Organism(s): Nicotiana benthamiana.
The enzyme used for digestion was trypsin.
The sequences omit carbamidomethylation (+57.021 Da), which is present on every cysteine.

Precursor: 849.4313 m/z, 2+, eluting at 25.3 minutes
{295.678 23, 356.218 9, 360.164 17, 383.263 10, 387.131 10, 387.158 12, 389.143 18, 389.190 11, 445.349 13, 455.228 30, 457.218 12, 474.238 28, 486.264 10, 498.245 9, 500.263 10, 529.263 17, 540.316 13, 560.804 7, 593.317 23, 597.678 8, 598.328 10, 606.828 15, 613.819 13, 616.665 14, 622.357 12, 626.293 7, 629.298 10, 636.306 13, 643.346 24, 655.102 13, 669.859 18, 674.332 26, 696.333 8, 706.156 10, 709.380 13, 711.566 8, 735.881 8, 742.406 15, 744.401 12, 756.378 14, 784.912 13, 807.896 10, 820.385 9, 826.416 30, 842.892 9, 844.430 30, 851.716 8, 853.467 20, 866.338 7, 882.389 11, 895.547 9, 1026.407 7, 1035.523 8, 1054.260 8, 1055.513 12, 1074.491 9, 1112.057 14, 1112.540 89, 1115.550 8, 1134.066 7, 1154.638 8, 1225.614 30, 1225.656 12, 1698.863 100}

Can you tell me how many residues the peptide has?
15 amino acid residues.

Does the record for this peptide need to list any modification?
No modification to report.

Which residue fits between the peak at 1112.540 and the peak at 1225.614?
Taking the difference yields 113.074, in agreement with leucine or isoleucine (L/I), residue mass 113.084.

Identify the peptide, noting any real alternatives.
EMVILGTQYAGEMKK
Probability correct: 0.99

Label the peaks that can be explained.
826.416 -> y7; 1055.513 -> y9; 1112.540 -> y10; 1225.614 -> y11; 669.859 -> y12 2+; 784.912 -> y14 2+; 360.164 -> b3; 643.346 -> b6; 744.401 -> b7; 1035.523 -> b9; 455.228 -> b4-H2O; 383.263 -> int(VILG)

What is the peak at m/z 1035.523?
The peak at m/z 1035.523 comes from b9, that is, the first 9 residues (EMVILGTQY), charge 1+.

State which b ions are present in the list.
b3, b6, b7 and b9.

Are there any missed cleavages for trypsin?
1, located after K14.

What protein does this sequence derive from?
phosphoenolpyruvate carboxykinase (ATP) (LOC104235885, A0A1U7XED9, Nicotiana sylvestris), residues 311 to 325 (not unique: other genes encoding it, 3).